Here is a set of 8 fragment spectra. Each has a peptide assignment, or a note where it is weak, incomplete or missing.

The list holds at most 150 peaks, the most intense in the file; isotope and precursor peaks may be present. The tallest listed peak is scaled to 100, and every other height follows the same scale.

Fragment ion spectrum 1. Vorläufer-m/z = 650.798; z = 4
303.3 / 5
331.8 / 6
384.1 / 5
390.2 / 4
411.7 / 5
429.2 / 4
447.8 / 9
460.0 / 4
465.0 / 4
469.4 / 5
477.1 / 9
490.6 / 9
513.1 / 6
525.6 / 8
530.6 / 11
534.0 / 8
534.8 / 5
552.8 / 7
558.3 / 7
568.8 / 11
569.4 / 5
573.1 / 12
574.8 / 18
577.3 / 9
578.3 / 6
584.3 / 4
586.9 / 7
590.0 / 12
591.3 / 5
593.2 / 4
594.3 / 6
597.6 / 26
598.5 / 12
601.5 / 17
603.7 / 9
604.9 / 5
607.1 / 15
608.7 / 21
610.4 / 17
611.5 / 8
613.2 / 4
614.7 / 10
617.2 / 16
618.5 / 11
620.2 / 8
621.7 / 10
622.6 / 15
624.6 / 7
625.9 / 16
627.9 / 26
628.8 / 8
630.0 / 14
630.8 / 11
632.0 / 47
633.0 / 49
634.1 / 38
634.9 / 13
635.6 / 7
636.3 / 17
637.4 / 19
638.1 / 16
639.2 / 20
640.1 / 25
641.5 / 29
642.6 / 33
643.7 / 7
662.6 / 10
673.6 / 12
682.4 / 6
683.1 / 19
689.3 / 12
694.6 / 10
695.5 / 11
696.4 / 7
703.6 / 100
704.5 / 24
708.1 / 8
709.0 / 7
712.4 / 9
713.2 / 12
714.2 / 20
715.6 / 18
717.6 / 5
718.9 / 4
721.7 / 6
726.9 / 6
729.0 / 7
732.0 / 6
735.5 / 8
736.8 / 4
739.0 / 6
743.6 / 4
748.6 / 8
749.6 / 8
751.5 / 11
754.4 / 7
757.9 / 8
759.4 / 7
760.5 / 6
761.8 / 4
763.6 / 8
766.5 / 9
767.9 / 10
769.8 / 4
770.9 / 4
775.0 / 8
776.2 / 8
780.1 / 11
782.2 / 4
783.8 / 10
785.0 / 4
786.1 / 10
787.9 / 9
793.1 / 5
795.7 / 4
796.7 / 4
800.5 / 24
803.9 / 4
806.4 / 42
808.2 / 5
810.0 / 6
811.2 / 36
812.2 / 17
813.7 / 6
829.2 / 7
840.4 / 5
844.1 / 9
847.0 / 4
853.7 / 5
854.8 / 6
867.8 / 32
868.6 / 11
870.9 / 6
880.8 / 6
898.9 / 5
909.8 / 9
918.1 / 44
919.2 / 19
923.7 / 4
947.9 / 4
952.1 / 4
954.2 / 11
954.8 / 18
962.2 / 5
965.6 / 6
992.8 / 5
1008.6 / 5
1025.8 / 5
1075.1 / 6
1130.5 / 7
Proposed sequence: NADKEHATISQPDGEEESSEGNKK - moderate
Explained peaks: 749.6 = y(7), 703.6 = y(13)^2+, 811.2 = y(15)^2+, 867.8 = y(16)^2+, 918.1 = y(17)^2+, 695.5 = b(6) or b(13)-H2O^2+

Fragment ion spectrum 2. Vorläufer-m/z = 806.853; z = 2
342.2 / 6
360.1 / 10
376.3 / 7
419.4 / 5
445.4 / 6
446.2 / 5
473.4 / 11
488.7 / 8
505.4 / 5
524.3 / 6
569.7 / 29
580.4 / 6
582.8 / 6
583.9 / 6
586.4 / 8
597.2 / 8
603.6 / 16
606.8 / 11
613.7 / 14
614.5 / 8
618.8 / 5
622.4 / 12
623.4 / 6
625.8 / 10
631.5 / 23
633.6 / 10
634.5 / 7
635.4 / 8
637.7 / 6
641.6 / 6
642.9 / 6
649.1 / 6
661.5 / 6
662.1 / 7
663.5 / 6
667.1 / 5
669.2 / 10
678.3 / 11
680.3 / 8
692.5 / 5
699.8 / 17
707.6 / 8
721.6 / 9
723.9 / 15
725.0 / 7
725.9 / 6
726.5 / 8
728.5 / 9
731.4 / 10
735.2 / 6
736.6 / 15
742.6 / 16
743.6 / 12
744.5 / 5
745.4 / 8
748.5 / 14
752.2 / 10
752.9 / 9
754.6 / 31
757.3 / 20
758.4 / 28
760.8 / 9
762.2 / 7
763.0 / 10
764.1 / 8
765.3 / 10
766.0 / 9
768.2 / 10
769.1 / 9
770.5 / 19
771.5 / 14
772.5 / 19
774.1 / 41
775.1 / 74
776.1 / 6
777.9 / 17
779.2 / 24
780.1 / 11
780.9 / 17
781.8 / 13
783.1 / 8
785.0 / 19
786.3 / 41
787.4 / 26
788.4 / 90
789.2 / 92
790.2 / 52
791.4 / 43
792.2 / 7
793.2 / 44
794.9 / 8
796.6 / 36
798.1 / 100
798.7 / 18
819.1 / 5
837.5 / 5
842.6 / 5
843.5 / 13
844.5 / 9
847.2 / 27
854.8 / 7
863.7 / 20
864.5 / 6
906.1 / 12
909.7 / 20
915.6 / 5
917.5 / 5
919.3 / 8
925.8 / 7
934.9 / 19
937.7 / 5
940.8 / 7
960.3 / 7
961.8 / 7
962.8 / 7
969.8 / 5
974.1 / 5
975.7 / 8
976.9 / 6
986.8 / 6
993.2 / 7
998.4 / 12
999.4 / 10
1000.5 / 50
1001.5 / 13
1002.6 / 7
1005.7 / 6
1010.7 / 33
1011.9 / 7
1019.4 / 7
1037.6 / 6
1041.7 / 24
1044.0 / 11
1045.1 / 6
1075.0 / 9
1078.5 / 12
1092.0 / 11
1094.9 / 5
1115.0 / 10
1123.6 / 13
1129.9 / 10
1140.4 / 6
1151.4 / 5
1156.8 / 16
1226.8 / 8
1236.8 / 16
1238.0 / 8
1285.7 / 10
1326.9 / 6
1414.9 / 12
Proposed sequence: QTM(+15.99)LLM(+15.99)DDGAENSR - moderate
Explained peaks: 376.3 = y(3), 1010.7 = y(9), 1123.6 = y(10), 1037.6 = b(9), 360.1 = b(3)-NH3, 586.4 = b(5)-NH3, 1019.4 = b(9)-H2O, 798.1 = precursor-H2O^2+

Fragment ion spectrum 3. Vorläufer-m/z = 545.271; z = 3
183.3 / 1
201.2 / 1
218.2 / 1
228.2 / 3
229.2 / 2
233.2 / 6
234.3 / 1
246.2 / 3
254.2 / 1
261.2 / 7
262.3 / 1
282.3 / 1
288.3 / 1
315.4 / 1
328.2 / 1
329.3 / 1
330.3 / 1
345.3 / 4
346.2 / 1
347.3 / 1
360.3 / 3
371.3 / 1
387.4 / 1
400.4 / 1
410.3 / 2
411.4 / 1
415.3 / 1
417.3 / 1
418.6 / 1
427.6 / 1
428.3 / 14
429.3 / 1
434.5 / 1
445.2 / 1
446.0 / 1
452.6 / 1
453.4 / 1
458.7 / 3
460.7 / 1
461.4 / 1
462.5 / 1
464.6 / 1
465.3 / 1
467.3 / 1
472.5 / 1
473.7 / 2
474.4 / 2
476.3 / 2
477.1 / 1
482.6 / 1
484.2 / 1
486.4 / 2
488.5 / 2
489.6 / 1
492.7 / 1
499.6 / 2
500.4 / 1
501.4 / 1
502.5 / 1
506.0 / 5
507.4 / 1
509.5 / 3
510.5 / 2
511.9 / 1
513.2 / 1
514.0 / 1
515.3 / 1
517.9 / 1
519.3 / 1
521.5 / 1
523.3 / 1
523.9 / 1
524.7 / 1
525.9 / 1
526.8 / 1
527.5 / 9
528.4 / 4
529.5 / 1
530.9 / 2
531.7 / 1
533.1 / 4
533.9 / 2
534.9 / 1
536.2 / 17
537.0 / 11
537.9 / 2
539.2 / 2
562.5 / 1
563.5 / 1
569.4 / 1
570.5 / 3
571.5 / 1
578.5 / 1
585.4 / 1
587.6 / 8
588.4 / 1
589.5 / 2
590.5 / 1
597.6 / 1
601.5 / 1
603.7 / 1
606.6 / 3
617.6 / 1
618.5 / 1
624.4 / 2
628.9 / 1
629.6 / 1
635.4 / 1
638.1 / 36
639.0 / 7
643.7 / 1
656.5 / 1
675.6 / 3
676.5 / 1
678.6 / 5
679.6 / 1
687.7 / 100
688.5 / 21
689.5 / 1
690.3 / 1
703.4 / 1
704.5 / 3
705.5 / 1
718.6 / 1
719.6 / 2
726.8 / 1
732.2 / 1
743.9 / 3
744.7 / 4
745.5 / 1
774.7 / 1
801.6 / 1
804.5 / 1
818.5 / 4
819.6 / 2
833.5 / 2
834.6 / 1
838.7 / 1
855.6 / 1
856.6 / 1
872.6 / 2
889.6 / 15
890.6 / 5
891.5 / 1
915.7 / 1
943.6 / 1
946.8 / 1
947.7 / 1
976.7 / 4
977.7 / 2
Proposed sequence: not identified

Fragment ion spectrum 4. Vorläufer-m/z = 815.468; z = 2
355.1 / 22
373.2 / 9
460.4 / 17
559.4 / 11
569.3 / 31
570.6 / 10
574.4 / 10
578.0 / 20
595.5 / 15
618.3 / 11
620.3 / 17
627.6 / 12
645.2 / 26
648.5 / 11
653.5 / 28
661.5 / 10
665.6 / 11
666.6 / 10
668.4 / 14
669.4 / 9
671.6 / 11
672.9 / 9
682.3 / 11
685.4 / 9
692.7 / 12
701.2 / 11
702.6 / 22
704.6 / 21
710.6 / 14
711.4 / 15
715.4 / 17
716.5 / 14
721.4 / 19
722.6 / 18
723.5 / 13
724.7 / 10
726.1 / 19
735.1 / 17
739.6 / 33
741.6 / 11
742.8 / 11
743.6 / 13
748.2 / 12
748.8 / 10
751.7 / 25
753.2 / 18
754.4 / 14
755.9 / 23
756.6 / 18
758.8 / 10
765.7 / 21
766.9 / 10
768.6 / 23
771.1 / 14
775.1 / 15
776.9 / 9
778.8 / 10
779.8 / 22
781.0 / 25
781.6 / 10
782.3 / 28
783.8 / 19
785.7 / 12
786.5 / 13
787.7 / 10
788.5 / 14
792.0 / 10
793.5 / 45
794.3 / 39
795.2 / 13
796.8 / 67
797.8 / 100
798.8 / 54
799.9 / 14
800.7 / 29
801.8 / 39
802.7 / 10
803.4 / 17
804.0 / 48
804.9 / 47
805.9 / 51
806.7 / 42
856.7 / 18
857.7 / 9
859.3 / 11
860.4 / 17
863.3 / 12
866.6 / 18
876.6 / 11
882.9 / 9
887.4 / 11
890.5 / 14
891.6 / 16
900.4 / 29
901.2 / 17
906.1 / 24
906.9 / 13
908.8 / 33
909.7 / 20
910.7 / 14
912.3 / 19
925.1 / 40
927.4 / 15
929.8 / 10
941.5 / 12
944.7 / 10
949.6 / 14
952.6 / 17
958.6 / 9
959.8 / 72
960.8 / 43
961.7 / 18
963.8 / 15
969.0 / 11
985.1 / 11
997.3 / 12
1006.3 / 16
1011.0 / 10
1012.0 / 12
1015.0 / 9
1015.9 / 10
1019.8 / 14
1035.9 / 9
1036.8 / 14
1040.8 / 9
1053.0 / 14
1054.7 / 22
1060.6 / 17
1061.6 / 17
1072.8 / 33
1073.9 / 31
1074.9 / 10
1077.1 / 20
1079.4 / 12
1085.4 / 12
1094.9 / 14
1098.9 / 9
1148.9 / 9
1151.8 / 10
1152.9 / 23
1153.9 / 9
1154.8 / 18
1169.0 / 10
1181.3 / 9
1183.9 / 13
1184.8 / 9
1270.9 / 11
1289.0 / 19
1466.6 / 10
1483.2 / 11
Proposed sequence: not identified

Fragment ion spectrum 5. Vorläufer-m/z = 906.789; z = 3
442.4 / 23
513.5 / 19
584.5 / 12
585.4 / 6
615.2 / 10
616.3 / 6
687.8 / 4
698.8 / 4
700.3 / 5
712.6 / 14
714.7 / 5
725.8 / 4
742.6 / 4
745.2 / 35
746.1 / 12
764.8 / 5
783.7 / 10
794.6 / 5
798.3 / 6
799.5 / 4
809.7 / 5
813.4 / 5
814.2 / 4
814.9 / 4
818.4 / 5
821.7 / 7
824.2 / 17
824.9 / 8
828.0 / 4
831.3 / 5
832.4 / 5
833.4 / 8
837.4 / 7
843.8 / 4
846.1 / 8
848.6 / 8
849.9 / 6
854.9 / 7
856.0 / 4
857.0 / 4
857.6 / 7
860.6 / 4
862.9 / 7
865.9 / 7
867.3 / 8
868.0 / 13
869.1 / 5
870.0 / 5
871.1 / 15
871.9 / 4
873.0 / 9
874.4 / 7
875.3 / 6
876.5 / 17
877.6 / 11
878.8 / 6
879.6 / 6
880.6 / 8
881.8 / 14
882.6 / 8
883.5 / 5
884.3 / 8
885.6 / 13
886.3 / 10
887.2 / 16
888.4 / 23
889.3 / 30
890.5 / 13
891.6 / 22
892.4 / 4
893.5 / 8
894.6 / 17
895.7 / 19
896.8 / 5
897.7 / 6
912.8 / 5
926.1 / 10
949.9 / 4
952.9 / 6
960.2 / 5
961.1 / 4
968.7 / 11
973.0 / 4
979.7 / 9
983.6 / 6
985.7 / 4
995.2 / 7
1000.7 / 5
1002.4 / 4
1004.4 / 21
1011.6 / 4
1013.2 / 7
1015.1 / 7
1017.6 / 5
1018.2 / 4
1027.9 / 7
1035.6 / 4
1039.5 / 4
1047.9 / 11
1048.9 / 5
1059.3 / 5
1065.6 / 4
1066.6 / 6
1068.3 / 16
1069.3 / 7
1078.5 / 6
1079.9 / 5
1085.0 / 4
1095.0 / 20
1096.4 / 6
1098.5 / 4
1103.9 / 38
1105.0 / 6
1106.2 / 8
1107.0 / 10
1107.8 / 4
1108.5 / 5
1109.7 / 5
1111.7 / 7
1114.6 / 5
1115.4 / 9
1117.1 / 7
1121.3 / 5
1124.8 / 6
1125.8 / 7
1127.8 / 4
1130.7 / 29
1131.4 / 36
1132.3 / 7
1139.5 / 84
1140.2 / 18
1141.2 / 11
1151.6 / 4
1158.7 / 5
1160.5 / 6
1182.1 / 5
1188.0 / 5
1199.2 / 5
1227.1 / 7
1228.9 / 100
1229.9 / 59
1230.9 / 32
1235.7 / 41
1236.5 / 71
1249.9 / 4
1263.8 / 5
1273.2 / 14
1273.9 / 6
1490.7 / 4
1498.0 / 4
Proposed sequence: TM(+15.99)PLPEDRPAPEVEEVEAQAAPAVR - moderate
Explained peaks: 442.4 = y(4), 513.5 = y(5), 584.5 = y(6), 712.6 = y(7), 783.7 = y(8), 1011.6 = y(10), 1498.0 = y(14), 833.4 = y(16)^2+, 1235.7 = y(23)^2+, 968.7 = b(17)^2+, 1004.4 = b(18)^2+, 1068.3 = b(19)^2+, 1103.9 = b(20)^2+, 1139.5 = b(21)^2+, 894.6 = y(9)-H2O, 585.4 = y(6) 13C

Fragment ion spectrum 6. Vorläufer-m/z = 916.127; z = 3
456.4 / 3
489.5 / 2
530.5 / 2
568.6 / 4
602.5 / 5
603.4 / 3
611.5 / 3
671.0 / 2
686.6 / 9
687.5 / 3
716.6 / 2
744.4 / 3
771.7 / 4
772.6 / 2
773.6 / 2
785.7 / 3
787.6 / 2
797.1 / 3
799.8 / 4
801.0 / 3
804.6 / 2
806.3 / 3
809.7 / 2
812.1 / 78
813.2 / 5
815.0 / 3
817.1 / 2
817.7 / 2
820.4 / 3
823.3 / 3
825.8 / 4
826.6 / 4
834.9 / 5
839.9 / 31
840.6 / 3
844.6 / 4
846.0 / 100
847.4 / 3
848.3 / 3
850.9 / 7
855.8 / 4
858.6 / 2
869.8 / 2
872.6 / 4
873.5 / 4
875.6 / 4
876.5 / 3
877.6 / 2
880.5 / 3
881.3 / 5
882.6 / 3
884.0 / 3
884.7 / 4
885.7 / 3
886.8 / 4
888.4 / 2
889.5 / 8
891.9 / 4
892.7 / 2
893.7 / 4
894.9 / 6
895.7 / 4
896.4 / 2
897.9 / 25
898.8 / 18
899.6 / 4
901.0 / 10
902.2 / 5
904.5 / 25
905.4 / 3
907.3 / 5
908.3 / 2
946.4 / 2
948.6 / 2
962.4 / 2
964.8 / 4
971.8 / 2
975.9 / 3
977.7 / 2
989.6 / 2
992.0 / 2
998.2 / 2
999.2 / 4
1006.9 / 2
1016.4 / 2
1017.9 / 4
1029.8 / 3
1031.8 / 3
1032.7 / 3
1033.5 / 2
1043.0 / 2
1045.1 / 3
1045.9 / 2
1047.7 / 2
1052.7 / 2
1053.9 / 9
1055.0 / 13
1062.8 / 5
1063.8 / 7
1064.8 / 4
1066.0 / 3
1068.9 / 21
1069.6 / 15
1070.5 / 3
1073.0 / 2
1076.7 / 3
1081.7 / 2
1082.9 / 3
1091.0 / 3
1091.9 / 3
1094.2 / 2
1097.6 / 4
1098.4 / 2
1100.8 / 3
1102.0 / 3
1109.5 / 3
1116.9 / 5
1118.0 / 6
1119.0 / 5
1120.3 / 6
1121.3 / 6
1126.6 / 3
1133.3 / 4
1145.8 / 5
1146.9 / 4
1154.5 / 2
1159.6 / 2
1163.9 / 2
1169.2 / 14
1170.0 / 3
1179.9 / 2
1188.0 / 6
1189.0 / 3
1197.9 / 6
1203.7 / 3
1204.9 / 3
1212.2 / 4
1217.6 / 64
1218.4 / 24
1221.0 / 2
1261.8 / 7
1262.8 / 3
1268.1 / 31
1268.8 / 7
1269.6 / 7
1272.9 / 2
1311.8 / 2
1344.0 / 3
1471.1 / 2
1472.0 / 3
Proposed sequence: unidentified

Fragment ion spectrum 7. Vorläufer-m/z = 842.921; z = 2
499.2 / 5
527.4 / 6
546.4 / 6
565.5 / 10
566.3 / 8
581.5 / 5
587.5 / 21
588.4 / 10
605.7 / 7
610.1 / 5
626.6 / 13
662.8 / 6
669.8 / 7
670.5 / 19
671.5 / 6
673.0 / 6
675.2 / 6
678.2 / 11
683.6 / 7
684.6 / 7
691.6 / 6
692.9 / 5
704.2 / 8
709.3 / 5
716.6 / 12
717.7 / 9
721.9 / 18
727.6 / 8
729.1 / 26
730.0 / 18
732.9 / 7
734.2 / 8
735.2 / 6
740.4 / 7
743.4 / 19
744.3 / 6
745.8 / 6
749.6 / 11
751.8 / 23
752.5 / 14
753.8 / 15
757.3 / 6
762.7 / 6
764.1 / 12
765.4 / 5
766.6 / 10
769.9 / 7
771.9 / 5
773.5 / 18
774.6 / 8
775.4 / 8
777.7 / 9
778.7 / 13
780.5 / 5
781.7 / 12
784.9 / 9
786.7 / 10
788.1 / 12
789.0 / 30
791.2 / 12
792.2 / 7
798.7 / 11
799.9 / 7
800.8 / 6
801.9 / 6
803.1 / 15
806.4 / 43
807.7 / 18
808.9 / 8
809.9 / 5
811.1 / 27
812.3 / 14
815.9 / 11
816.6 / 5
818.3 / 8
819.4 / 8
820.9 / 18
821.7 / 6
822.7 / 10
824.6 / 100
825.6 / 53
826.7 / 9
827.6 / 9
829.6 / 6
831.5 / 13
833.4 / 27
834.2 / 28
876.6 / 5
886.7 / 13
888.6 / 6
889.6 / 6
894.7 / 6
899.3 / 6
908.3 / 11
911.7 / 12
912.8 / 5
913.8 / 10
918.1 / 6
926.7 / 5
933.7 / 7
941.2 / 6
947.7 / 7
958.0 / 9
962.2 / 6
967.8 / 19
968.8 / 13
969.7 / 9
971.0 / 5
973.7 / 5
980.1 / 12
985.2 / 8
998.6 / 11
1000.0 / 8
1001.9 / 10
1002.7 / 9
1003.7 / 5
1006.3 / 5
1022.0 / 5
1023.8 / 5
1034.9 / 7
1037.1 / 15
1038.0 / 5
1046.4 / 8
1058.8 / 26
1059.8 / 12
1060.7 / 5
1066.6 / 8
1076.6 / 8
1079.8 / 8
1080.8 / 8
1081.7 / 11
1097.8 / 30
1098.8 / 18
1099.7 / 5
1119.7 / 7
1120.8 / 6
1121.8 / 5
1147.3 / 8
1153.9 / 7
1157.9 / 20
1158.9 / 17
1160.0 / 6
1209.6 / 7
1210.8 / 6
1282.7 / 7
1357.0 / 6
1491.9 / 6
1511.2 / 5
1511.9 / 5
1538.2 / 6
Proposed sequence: unknown

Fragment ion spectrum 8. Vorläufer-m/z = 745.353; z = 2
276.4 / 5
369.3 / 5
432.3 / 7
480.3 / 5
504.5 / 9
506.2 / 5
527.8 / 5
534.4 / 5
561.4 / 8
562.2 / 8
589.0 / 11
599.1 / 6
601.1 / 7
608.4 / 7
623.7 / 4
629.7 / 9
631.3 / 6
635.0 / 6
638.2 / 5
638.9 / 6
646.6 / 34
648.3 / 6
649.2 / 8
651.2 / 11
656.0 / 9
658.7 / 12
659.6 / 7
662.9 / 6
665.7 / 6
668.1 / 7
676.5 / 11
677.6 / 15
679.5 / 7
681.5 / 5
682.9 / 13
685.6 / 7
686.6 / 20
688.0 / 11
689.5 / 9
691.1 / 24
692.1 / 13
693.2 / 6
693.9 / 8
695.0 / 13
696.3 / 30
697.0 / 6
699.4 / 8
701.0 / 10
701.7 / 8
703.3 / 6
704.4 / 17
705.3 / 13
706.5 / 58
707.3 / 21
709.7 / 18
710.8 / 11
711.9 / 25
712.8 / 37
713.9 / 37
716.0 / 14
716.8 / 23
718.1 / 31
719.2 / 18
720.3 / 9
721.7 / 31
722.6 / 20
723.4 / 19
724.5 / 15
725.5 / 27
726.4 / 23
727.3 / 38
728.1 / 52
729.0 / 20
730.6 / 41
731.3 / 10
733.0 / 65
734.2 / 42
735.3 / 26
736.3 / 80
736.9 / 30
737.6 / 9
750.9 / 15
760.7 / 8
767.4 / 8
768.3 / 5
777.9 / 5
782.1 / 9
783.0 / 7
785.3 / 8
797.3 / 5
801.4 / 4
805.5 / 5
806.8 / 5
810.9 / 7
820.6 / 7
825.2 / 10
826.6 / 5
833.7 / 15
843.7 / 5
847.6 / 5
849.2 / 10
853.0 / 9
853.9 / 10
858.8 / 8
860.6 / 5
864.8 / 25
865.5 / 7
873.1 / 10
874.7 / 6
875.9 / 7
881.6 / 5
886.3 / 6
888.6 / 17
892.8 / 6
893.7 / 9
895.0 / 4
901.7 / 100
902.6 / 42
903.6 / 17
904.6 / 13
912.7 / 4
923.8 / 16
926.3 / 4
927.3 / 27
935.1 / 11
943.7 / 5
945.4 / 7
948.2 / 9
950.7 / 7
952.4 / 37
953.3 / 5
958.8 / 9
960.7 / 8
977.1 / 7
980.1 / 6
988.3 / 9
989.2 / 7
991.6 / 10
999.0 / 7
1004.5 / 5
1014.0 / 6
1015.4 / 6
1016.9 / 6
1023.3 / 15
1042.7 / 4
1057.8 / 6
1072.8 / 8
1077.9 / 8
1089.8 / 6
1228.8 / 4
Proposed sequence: unidentified

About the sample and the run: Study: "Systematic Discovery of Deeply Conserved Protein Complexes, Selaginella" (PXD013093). The sample under study is from Selaginella moellendorffii. The peptides come from proteins digested with trypsin. What were the spectra measured on? Orbitrap Fusion Lumos. MS2 resolution: low (0.5 m/z tolerance).